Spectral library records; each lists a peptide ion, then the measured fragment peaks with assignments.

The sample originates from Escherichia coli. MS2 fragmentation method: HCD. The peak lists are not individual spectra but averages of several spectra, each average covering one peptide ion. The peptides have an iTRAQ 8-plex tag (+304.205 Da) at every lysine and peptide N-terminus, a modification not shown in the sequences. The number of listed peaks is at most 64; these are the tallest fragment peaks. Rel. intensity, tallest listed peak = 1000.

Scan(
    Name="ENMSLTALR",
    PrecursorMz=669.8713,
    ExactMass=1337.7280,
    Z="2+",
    mass=np.array([101.072,102.056,110.072,136.077,139.087,141.094,141.103,143.100,143.111,145.101,145.111,147.109,149.117,157.098,158.082,158.093,159.105,160.089,161.112,162.096,163.099,163.112,165.119,166.103,172.109,175.120,201.184,203.184,205.191,219.194,221.195,223.202,230.097,249.053,259.095,303.181,305.210,323.222,374.233,376.249,434.253,440.282,451.319,452.276,489.333,508.341,548.295,660.412,661.375,661.866,788.419,791.453,887.501,905.493,1017.526,1032.570,1033.557,1034.551,1036.546,1120.569,1190.632,1192.635,1194.660,1196.662]),
    I=np.array([171,95,415,248,244,152,174,262,105,363,134,291,158,184,125,198,101,276,262,143,400,321,219,619,84,876,1000,273,336,673,222,202,104,116,305,85,255,381,90,285,193,103,235,146,118,153,115,100,86,81,102,83,142,225,83,98,179,669,172,139,93,99,149,169]),
    annotation=["","E immonium","","","","","","","","","","","","","","y(1)-NH3","","","","","","","","","","y(1)","","","","","","","","","","","cleaved tag","","","","b(1)","","","","","","b(2)","y(6)","p-NH3++","p-NH3++ isotope","","y(7)","y(8)-H2O","y(8)","","","b(7)-H2O","b(7)-NH3","","","","","",""]
)
Posterior probability: 0.99

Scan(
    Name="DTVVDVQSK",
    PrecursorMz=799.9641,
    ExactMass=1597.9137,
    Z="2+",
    mass=np.array([101.072,139.088,141.094,141.104,143.101,145.101,145.111,147.110,149.117,157.098,159.105,160.089,161.111,163.099,163.112,165.119,166.103,175.120,188.112,201.184,203.185,205.192,219.195,221.196,223.202,305.211,320.165,322.239,420.239,431.200,451.317,477.261,503.276,521.288,538.351,576.329,592.362,602.345,620.357,666.409,719.424,765.479,790.959,834.454,880.503,933.519,979.574,1061.578,1179.693,1294.719,1296.699,1380.730,1456.807]),
    I=np.array([54,174,134,151,219,271,151,255,181,78,69,48,90,143,157,145,491,64,60,908,271,321,637,153,204,242,49,45,1000,41,325,62,115,371,255,78,152,115,485,113,288,241,65,735,140,213,149,134,142,480,147,85,51]),
    annotation=["Q immonium","","","","","","","","","","","","","","","","","","","","","","","","","cleaved tag","","","b(1)","","y(1)","","b(2)-H2O","b(2)","y(2)","","a(3)","b(3)-H2O","b(3)","y(3)","b(4)","y(4)","p-H2O++","b(5)","y(5)","b(6)","y(6)","b(7)","y(8)","","","",""]
)
Posterior probability: 0.99